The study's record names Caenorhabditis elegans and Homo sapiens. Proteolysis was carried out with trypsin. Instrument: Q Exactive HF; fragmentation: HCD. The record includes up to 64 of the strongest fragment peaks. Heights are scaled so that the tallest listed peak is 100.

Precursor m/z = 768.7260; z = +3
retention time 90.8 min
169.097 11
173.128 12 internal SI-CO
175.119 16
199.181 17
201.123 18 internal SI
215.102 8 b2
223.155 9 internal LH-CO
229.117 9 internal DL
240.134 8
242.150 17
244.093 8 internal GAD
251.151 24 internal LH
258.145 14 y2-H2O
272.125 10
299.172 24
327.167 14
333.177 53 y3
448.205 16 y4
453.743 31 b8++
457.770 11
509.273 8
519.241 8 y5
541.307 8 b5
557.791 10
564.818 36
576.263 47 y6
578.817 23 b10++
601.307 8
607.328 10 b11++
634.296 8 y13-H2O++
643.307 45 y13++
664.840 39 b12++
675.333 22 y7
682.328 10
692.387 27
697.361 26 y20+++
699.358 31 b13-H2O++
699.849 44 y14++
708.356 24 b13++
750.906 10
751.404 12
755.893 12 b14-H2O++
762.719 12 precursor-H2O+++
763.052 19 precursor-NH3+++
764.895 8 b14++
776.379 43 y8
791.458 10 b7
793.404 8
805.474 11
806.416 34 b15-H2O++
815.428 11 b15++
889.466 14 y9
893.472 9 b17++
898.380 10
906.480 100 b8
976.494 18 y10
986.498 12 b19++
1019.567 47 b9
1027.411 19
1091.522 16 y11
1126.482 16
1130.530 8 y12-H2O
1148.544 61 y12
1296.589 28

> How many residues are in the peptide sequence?
Length: 22 residues.

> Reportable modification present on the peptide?
No modifications to list.

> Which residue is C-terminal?
The residue is lysine (K).

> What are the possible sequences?
VDLGRLHDLHGDSITVGADGEK (0.99)